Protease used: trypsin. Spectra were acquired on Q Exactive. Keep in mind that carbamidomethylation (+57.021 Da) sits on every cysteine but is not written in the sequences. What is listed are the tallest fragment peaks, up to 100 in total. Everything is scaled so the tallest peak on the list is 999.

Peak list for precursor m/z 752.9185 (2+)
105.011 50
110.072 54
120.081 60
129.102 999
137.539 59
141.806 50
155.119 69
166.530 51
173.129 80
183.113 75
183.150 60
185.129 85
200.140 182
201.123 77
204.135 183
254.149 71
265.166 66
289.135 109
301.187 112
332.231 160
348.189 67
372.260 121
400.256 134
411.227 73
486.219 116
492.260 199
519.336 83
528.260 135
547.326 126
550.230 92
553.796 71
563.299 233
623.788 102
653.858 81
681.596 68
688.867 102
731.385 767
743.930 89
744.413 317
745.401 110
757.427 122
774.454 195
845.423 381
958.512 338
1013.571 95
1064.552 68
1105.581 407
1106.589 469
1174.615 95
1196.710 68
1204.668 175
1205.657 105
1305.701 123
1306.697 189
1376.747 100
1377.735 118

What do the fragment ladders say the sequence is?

At charge 2+, a precursor m/z of 752.9185 gives a neutral mass of 1503.822 Da.

y ladder, starting at 19.018 for water plus a proton, read from the C-terminus:
y2 204.135: +185.117 = a gap that could be G + K
y3 332.231: +128.096 = K
y4 492.260: +160.029 = C(+57.02)
y5 563.299: +71.039 = A
y7 731.385: +168.086 = a gap that could be A + P
y8 845.423: +114.038 = N
y9 958.512: +113.089 = L/I
y10 1105.581: +147.069 = F
y11 1204.668: +99.087 = V
y12 1305.701: +101.033 = T
y13 1376.747: +71.046 = A
From the last y ion up to MH+: 128.08 = K

b fragments, read from the N-terminus, starting with one proton (1.007):
b2 200.140: +199.133 = a gap that could be A + K
b3 301.187: +101.047 = T
b4 400.256: +99.069 = V
b5 547.326: +147.070 = F
b7 774.454: +227.128 = a gap that could be A + R, or L/I + N, or Q + V
b ion 1013.571: +239.117 = an unresolved gap

Putting the steps together: KATVFLN<168.086>ACK<185.117>. This is not a full sequence. Read L as L or I.

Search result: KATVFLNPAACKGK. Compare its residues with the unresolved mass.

- PA: calculated 168.090, observed 168.086
- GK: calculated 185.116, observed 185.117
The peptide's calculated mass is 1503.823 Da.

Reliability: very high
Peak labels:
* 129.102 = y1-H2O
* 731.385 = y7
* 1106.589 = y10 M+1
* 1105.581 = y10
* 845.423 = y8
* 958.512 = y9
* 744.413 = prec-NH3 2+
* 563.299 = y5
* 492.260 = y4
* 774.454 = b7
* 1306.697 = y12 M+1
* 204.135 = y2
* 200.140 = b2
* 1204.668 = y11
* 332.231 = y3
* 528.260 = int(PAACK)
* 400.256 = b4
* 547.326 = b5
* 1305.701 = y12
* 757.427 = b7-NH3
* 372.260 = a4
* 301.187 = b3
* 289.135 = int(CK)
* 688.867 = y13 2+
* 1376.747 = y13
* 1013.571 = b10
* 173.129 = int(TV-CO)
* 201.123 = int(TV)
* 183.113 = b2-NH3
* 120.081 = imm. F